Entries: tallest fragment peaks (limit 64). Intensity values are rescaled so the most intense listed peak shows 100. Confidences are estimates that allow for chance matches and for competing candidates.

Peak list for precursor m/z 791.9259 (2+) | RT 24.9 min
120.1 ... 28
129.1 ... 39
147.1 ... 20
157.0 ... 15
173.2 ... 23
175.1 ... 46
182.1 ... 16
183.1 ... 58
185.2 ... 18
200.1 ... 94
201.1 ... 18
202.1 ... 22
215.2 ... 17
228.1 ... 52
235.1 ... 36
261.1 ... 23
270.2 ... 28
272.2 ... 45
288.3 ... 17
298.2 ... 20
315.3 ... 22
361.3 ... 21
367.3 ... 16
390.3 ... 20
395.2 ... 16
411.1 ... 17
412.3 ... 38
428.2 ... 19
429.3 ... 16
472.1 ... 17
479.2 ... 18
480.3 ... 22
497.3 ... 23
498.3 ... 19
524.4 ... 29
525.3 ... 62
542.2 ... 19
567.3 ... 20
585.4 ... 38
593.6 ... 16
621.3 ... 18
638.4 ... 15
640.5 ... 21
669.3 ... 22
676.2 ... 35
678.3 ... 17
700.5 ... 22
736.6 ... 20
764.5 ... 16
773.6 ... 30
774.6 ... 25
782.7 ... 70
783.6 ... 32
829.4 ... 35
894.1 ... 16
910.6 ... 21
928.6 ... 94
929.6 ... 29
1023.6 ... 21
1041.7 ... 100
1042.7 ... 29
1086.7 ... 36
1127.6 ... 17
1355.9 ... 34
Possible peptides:
#1 QVSNIIVEDSHTLK 99%
Molecular formula: C68H115N19O24; Bonds covered: 10 of 13; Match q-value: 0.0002
Labelled peaks:
| m/z | ion |
|---|---|
| 129.1 | y1-H2O+ |
| 147.1 | y1+ |
| 200.1 | a2+ |
| 228.1 | b2+ |
| 298.2 | b3-NH3+ |
| 315.3 | b3+ |
| 361.3 | y3+ |
| 412.3 | b4-NH3+ |
| 429.3 | b4+ |
| 480.3 | y4-H2O+ |
| 524.4 | b5-H2O+ |
| 525.3 | b5-NH3+ |
| 567.3 | y5-H2O+ |
| 585.4 | y5+ |
| 638.4 | b6-NH3+ |
| 700.5 | y6+ |
| 736.6 | b7-H2O+ |
| 782.7 | precursor-H2O++ |
| 829.4 | y7+ |
| 910.6 | y8-H2O+ |
| 928.6 | y8+ |
| 929.6 | y8+ iso1 |
| 1023.6 | y9-H2O+ |
| 1041.7 | y9+ |
| 1042.7 | y9+ iso1 |
| 1355.9 | y12+ |

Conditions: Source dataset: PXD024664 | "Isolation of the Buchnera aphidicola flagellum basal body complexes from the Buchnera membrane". This sample is of Buchnera aphidicola str. APS (Acyrthosiphon pisum) origin. Sample details: strain: APS (symbiont of Acyrthosiphon pisum); material: Buchnera cells isolated from pea aphids; host: Acyrthosiphon pisum line LSR1, 4th instar. Cleavage enzyme: trypsin. The experiment used Orbitrap Fusion as its mass spectrometer. MS2 resolution: low (0.5 m/z tolerance).